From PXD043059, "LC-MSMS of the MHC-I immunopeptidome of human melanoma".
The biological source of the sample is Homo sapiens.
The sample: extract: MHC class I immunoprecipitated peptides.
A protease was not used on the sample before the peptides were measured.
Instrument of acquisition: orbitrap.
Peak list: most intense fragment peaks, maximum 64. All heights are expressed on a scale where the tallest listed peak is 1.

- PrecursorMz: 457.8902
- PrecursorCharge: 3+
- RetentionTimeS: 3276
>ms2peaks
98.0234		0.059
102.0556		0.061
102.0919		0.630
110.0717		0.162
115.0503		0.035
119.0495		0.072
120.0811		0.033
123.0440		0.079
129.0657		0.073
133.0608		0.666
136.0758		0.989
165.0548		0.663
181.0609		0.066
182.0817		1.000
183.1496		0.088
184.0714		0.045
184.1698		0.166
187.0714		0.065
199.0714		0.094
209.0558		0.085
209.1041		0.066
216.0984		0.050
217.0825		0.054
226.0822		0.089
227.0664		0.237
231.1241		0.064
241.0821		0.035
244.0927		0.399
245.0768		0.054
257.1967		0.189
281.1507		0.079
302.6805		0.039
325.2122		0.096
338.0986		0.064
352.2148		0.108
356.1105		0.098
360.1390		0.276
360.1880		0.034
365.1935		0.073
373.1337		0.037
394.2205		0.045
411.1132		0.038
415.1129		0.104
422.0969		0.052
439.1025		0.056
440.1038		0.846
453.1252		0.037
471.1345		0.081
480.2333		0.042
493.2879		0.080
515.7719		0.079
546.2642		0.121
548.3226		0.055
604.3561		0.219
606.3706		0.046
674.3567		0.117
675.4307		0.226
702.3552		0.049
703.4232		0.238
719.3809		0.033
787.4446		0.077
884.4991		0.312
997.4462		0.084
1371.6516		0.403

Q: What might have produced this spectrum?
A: DQEDPLKHAGVY 0.99

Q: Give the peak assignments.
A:
| m/z | ion |
|---|---|
| 102.0556 | imm E |
| 110.0717 | imm H |
| 136.0758 | imm Y |
| 182.0817 | y1 |
| 216.0984 | a2 |
| 226.0822 | b2-H2O |
| 227.0664 | b2-NH3 |
| 244.0927 | b2 |
| 281.1507 | y2 |
| 356.1105 | b3-NH3 |
| 365.1935 | internal-HAGV |
| 373.1337 | b3 |
| 394.2205 | y7(2+) |
| 471.1345 | b4-NH3 |
| 546.2642 | y5 |
| 604.3561 | internal-PLKHAG |
| 674.3567 | y6 |
| 787.4446 | y7 |
| 884.4991 | y8 |
| 1371.6516 | precursor |

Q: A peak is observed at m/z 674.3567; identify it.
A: The peak at m/z 674.3567 is y6: the last 6 residues (KHAGVY), charge 1+.

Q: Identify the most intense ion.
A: It is y1 at m/z 182.0817: the last residue (Y), charge 1+.